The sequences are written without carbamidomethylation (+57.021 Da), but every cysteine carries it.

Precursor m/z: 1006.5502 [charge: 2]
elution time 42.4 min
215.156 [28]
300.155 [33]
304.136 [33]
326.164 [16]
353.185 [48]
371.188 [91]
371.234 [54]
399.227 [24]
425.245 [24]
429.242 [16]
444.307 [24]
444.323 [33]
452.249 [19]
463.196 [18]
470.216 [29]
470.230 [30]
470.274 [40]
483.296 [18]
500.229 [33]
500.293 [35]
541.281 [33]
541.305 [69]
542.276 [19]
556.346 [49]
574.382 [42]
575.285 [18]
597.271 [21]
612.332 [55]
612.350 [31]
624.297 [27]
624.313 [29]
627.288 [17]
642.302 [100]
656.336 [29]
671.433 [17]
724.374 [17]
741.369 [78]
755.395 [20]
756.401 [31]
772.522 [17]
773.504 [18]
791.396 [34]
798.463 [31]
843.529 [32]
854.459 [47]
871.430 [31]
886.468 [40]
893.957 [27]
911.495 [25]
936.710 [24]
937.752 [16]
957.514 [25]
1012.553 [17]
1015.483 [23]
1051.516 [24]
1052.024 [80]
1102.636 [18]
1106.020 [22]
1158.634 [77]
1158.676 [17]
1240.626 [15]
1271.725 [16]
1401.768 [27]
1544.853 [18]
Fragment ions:
b8 741.369
y11 1158.634
b6 541.305
b7 612.332
b9 854.459
int(VEA) 300.155
y4 444.323
y8 843.529
b10 911.495
b4 399.227
b5-H2O 452.249
y6 671.433
y12 1271.725
b13 1240.626
First choice: VVEAAAAELGEEATVQALIK - very strong, 99%
Chemical formula: C88H150N22O31; Explained intensity: 26%; Bond coverage: 10 of 19; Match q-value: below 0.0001; Protein: Holliday junction branch migration complex subunit RuvA (ruvA, B8H455); Organism: Caulobacter vibrioides; Residues the ladder does not order: V1-A4, V15-Q16, A17-K20

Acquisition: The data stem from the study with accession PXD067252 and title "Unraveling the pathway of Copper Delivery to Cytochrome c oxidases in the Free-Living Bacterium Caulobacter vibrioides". The sample analysed here came from Caulobacter vibrioides NA1000. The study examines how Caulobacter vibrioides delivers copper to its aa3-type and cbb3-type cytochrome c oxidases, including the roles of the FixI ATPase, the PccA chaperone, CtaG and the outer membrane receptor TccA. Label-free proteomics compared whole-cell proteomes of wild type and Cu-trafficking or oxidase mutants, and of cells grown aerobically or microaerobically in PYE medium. Cleavage enzyme: trypsin. The peptides were measured on timsTOF Pro.